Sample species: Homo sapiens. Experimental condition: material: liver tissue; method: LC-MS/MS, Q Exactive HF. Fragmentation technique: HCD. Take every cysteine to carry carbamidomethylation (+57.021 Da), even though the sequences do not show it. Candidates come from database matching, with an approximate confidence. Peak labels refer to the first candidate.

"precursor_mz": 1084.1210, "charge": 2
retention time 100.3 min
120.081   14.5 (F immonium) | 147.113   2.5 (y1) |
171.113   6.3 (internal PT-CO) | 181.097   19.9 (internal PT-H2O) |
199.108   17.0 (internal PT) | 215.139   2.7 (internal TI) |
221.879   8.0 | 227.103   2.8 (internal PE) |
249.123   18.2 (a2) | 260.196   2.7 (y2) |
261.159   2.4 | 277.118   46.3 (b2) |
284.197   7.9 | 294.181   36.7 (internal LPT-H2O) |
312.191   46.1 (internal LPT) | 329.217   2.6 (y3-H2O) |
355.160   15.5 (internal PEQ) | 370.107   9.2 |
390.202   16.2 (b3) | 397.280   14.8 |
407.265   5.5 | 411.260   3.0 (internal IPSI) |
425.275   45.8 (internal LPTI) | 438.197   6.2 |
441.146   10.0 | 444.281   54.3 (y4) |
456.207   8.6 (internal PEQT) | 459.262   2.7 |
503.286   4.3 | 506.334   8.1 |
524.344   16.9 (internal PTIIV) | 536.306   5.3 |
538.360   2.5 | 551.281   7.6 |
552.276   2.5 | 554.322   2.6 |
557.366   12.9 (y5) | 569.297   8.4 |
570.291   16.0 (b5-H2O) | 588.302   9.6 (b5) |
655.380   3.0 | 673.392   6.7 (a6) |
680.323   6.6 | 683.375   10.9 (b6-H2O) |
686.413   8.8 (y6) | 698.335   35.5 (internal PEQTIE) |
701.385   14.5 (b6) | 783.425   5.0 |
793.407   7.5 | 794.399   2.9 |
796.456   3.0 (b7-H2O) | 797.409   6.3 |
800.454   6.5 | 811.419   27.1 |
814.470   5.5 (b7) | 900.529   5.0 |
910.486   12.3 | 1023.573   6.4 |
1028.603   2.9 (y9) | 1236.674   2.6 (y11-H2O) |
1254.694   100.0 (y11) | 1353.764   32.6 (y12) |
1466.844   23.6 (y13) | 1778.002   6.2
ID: FELPTIIVPEQTIEIPSIK, 99%
Modifications: none | Molecular formula: C102H167N21O30 | Precursor mass error: +4.0 ppm | Share of listed intensity explained: 77% | Bond coverage: 12 of 18 | From protein: Apolipoprotein B-100 (APOB, P04114) | Species: Homo sapiens | Residues whose order the peaks leave open: F1-E2, P4-T5, P9-E10, Q11-I13, P16-S17